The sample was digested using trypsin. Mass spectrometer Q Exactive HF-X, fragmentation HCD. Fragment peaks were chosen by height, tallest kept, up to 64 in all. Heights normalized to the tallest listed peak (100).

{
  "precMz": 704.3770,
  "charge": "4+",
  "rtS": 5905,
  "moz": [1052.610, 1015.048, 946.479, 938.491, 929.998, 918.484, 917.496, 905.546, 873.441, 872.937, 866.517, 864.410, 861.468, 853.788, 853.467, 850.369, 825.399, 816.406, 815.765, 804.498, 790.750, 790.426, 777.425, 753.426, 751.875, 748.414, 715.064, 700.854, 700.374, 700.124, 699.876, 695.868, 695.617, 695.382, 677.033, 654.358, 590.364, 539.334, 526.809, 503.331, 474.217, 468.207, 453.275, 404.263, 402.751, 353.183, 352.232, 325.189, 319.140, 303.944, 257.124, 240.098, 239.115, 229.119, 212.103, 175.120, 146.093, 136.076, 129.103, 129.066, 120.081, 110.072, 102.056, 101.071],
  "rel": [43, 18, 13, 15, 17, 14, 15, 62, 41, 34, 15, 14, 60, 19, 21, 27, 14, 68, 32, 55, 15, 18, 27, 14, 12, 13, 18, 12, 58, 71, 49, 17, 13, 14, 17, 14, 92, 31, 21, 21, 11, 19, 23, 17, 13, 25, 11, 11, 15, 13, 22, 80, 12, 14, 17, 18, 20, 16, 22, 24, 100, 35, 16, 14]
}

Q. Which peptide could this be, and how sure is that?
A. QQLDSTIGIHPVC(cam)AEIFTTLSVTKR (99%)

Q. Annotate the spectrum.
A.
175.12: y1
404.26: y3
503.33: y4
590.36: y5
804.50: y7
402.75: y7(2+)
905.55: y8
453.28: y8(2+)
1052.61: y9
526.81: y9(2+)
861.47: y15(2+)
930.00: y16(2+)
1015.05: y18(2+)
677.03: y18(3+)
748.41: y20(3+)
777.43: y21(3+)
815.77: y22(3+)
853.47: y23(3+)
257.12: b2
825.40: b15(2+)
239.12: b2-H2O
240.10: b2-NH3
353.18: b3-NH3
468.21: b4-NH3
938.49: b9-H2O
751.88: b14-H2O(2+)
872.94: b16-H2O(2+)
946.48: b17-H2O(2+)
101.07: a1
699.88: precursor-H2O(4+)
700.12: precursor-NH3(4+)
229.12: LD internal
102.06: imm E
110.07: imm H
120.08: imm F
700.37: precursor-NH3(4+) 13C
873.44: b16-H2O(2+) 13C
Another precursor seems to contribute: TRYEDANPWLLVDPVAPR, 3+, precursor 704.70. Ions: y5 539.33, y6 654.36, y7 753.43, b7 850.37, y8 866.52